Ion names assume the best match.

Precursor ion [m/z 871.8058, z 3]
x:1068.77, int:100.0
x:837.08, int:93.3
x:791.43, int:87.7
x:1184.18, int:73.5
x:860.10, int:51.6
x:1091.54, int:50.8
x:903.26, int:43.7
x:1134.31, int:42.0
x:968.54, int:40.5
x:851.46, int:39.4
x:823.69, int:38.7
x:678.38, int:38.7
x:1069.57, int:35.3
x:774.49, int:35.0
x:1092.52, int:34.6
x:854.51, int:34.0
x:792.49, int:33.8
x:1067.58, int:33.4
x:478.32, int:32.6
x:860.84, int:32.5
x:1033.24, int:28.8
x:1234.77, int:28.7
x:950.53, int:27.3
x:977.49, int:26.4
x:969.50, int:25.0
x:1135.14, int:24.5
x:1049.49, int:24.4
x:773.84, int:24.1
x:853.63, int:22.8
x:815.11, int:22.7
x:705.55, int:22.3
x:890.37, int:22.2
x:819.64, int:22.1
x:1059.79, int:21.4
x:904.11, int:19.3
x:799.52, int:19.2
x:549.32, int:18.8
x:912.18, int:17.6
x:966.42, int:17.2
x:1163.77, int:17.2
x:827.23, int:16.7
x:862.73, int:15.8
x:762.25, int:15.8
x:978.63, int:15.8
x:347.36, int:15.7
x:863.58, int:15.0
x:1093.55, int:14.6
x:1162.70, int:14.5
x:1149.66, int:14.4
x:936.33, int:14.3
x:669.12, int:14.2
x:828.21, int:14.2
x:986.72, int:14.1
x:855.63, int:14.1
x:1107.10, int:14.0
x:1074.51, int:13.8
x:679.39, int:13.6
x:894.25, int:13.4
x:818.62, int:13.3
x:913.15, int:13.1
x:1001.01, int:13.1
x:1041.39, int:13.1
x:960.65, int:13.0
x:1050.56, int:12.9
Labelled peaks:
y3+: 347.36
y4+: 478.32
y5+: 549.32
y6+: 678.38
y6+ isotope: 679.39
b13++: 705.55
b14++: 762.25
y14++: 773.84
y7+: 791.43
y7+ isotope: 792.49
y15++: 823.69
b8-H2O+: 851.46
b16-H2O++: 853.63
b16++: 862.73
y8+: 890.37
b17-H2O++: 903.26
b17++: 912.18
b9-H2O+: 950.53
b9+ or b18++: 968.54
y9+: 977.49
y9+ isotope: 978.63
b19++: 1033.24
b10-H2O+: 1049.49
b20-H2O++: 1059.79
b10+: 1067.58
b20++: 1068.77
y10-NH3+: 1074.51
y10+: 1091.54
y10+ isotope: 1092.52
b21++: 1134.31
b11-H2O+: 1162.70
Potential peptides: {"LSVGPQTWVVLNDINSVLEAMVTK": "90%"}
Modifications: none
Calculated mass: 2612.3884 Da
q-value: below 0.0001
Order not fixed by the main ion series: L1-V9, L11-D13, V22-K24

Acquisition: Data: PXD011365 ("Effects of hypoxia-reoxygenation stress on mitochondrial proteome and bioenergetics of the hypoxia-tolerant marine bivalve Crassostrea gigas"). The material is from Magallana gigas. The sample: material: gill mitochondria; extract: phosphoprotein-enriched mitochondrial proteins. Protease used: trypsin. Fragment m/z values are accurate only to about 0.5.